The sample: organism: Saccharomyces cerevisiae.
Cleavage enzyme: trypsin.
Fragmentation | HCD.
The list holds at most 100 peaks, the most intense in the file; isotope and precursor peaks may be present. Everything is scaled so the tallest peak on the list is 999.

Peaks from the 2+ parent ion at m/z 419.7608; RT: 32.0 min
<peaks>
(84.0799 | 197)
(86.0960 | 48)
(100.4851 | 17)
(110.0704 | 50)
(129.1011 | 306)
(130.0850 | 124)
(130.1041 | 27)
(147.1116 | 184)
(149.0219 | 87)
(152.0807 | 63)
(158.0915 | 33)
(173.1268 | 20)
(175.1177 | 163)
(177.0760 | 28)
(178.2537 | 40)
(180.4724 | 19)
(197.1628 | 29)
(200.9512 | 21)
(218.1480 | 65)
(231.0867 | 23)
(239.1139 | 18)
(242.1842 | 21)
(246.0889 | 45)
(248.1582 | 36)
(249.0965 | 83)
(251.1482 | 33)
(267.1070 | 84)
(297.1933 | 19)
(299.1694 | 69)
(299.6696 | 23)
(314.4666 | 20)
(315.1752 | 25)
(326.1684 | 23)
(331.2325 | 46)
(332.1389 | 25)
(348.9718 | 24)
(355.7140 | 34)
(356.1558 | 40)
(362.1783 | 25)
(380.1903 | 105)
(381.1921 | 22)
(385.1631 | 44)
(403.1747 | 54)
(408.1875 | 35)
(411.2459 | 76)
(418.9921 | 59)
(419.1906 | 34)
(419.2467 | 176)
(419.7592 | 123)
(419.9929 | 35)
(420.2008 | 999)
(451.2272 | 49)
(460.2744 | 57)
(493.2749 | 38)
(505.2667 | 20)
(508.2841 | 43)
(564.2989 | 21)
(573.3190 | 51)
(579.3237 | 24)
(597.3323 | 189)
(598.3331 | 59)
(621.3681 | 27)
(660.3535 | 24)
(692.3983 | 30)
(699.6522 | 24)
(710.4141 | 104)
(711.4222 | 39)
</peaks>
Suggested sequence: KLHEIAK - 0.99
Modifications: none | Molecular formula: C38H67N11O10 | Mass error: -0.2 ppm | Intensity explained: 46% | Measured neutral mass: 837.507 Da | Residues whose order the peaks leave open: none
Fragment matches: 147.1116 is y1; 218.1480 is y2; 331.2325 is y3; 460.2744 is y4; 597.3323 is y5; 299.1694 is y5²⁺; 710.4141 is y6; 355.7140 is y6²⁺; 242.1842 is b2; 508.2841 is b4; 621.3681 is b5; 692.3983 is b6; 129.1011 is y1-H2O; 130.0850 is y1-NH3; 579.3237 is y5-H2O; 411.2459 is prec-NH3²⁺; 419.7592 is prec²⁺; 362.1783 is internal LHE-H2O; 380.1903 is internal LHE; 451.2272 is internal HEIA; 493.2749 is internal LHEI; 84.0799 is Imm-K-NH3; 86.0960 is Imm-L/I; 110.0704 is Imm-H; 130.1041 is y1-H2O isotope; 299.6696 is y5²⁺ isotope; 381.1921 is internal LHE isotope; 598.3331 is y5 isotope; 711.4222 is y6 isotope